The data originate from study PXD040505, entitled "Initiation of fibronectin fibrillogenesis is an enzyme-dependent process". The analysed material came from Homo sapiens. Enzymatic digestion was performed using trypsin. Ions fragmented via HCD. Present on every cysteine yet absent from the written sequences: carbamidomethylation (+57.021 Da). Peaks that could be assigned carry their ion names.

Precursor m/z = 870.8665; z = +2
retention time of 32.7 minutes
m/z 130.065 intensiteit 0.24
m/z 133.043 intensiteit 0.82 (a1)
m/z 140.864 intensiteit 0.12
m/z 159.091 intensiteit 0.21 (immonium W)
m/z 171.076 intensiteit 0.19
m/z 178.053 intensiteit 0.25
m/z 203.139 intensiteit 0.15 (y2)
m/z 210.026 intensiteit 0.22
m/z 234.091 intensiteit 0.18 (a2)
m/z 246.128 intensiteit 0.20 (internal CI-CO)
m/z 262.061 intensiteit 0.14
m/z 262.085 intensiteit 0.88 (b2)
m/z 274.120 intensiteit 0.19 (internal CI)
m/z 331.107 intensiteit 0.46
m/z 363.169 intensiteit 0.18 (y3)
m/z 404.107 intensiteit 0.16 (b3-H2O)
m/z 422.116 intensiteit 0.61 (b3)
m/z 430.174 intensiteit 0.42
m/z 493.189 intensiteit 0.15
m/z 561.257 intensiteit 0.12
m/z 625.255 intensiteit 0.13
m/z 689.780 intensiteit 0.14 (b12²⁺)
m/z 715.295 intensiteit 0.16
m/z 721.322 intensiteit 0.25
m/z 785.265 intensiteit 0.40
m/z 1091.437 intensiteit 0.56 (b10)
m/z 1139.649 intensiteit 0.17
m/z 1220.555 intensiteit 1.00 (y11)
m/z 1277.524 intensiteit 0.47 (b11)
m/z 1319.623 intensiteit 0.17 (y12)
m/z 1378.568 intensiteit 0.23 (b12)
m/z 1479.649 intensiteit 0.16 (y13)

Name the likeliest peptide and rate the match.
CTCVGNGRGEWTCIA
ID confidence: 99%
Lower-ranked matches: -

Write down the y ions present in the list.
y2, y3, y11, y12 and y13.

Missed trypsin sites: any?
Cleavage was missed after R8, for a total of 1.

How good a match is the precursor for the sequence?
We calculate m/z 870.8662, so the error is +0.4 ppm.

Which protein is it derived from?
Fibronectin (FN1, P02751), residues 496 to 510.